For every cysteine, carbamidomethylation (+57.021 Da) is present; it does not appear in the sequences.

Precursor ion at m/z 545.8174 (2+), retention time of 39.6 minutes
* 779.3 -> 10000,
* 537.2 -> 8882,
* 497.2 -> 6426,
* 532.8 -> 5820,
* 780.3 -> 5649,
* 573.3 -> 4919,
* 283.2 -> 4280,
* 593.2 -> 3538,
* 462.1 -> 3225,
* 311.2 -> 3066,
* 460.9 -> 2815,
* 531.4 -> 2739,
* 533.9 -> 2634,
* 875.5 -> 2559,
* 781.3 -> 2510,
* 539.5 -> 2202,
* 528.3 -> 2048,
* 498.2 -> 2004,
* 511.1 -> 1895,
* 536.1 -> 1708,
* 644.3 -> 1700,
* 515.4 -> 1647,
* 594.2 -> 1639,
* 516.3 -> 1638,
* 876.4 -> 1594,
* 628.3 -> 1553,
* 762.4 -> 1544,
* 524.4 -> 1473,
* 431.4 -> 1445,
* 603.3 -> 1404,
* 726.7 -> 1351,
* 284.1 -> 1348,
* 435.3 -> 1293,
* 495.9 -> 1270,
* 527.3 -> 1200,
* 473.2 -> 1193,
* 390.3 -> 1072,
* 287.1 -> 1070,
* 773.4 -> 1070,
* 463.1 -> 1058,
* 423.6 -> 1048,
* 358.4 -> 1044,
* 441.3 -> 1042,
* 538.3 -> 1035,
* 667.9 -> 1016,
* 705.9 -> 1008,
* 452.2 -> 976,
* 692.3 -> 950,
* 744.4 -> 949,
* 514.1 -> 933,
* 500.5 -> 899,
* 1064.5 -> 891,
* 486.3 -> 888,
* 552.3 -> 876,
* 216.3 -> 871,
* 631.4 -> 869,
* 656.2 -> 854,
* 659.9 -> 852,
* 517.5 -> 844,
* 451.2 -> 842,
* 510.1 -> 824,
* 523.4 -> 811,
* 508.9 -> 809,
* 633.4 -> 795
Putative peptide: AGSLEVVFIR, probability 0.99
Mods: none
Theoretical neutral mass: 1089.6182 Da
Bond coverage: 4 of 9
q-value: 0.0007
From protein: Nuclear receptor ROR-alpha (RORA, P35398)
Fragment assignments:
435.3	y3
633.4	y5
762.4	y6
875.5	y7
216.3	b3
656.2	b7
311.2	b4-H2O
537.2	p-H2O++
876.4	y7 13C

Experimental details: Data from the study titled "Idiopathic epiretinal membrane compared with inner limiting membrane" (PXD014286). The biological material was derived from Homo sapiens. Experimental condition: material: epiretinal membrane; clinical group: idiopathic epiretinal membrane. Proteins were proteolysed with trypsin. Acquisition details: instrument Orbitrap Fusion, fragmentation CID. Fragments were measured at unit resolution, so match them within 0.5 m/z.